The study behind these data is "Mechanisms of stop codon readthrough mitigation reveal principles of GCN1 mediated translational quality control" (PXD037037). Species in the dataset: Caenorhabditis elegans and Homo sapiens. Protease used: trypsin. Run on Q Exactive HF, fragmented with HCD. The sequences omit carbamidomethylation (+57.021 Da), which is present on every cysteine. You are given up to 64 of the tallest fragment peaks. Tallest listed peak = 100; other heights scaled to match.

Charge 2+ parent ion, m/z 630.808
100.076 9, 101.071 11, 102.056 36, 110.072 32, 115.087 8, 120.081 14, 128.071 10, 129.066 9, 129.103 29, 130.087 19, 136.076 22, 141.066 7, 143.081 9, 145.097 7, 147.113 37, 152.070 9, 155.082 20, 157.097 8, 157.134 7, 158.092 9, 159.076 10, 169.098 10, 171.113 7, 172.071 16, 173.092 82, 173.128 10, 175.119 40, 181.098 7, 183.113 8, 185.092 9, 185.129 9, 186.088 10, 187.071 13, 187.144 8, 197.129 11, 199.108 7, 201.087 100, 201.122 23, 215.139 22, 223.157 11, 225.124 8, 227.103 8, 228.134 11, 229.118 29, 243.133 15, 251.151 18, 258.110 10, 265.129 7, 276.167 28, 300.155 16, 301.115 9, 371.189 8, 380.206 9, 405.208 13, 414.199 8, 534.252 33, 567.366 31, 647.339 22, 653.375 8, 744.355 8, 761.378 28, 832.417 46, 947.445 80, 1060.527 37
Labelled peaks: 175.119 = y1; 276.167 = y2; 405.208 = y3; 534.252 = y4; 647.339 = y5; 761.378 = y6; 832.417 = y7; 947.445 = y8; 1060.527 = y9; 201.087 = b2; 158.092 = y1-NH3; 744.355 = y6-NH3; 173.092 = a2; 159.076 = DA-CO internal; 186.088 = AN internal; 187.071 = DA internal; 201.122 = ID-CO internal; 215.139 = EI-CO internal; 225.124 = EI-H2O internal; 228.134 = NI internal; 229.118 = ID internal; 243.133 = EI internal; 300.155 = IDA internal; 301.115 = DAN internal; 414.199 = IDAN internal; 102.056 = imm. E
Best candidate: AEIDANIEETR (0.99)
Theoretical neutral mass: 1259.5994 Da; Backbone bonds with an ion: 9 of 10; Precursor neutral mass: 1259.601 Da